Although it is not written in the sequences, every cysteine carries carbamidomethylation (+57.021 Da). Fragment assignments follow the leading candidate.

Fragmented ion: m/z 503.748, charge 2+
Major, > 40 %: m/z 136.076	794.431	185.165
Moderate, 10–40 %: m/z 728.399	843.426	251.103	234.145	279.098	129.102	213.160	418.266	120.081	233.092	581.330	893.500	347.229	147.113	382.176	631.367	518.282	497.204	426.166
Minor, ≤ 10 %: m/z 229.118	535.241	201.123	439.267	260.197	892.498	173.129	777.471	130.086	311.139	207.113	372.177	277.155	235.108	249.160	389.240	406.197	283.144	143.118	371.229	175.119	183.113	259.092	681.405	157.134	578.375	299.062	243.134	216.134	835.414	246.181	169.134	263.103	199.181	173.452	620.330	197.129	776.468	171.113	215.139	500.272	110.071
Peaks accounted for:
ion	m/z
y1 +K	147.11
y2 +S	234.15
y3 +L	347.23
y4 +A	418.27
y5 +Y	581.33
y6 +F	728.40
y7 +D	843.43
b2 +YD	279.10
b3 +F	426.17
y1-H2O	129.10
y1-NH3	130.09
y2-H2O	216.13
y4-NH3 2+	201.12
a2	251.10
internal YA-CO	207.11
internal YA	235.11
internal DF	263.10
internal FY-CO	283.14
internal FY	311.14
internal FYA	382.18
internal DFYA	497.20
imm. F	120.08
imm. Y	136.08
Best candidate: YDFYALSK (prob. 0.99)
Modifications: none | Monoisotopic mass: 1005.4807 Da | Intensity explained: 53% | Cleavages seen: 7 of 7 | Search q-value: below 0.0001

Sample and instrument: Organisms in this study: Sulfurospirillum multivorans and Sulfurospirillum cavolei NBRC 109482. The sample: material: cells; extract: crude extract, short SDS gel cleanup. The protease here was trypsin. Instrument: Orbitrap Fusion, HCD.